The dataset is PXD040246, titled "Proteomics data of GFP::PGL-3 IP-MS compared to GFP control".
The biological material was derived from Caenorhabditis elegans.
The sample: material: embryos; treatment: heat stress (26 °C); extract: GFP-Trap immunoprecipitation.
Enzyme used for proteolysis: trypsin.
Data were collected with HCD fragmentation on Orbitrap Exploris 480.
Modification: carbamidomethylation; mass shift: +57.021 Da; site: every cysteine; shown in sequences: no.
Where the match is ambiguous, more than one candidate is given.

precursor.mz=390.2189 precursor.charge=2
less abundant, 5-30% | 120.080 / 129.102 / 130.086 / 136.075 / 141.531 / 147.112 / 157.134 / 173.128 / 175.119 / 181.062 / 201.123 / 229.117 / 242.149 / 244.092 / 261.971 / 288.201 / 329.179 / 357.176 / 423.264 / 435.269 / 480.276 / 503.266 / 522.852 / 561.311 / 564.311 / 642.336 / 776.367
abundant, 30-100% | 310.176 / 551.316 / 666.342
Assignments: 147.11 y1 +K, 310.18 y2 +Y, 423.26 y3 +L, 480.28 y4 +G, 551.32 y5 +A, 666.34 y6 +D, 229.12 b2 +ID, 357.18 b4 +AG, 129.10 y1-H2O, 130.09 y1-NH3, 201.12 a2, 329.18 a4, 242.15 int(AGL), 244.09 int(DAG), 136.08 Imm-Y
Candidate peptides:
#1 IDAGLYK [99%]
PTMs: none; Formula: C36H58N8O11; Monoisotopic mass: 778.4225 Da; Error: +1.0 ppm; Matched intensity: 71%; Protein match: ATP synthase F(0) complex subunit B1, mitochondrial (asb-1, Q20053); Protein positions: 171-177; Neutral mass: 778.423 Da; Order not shown by the fragments: none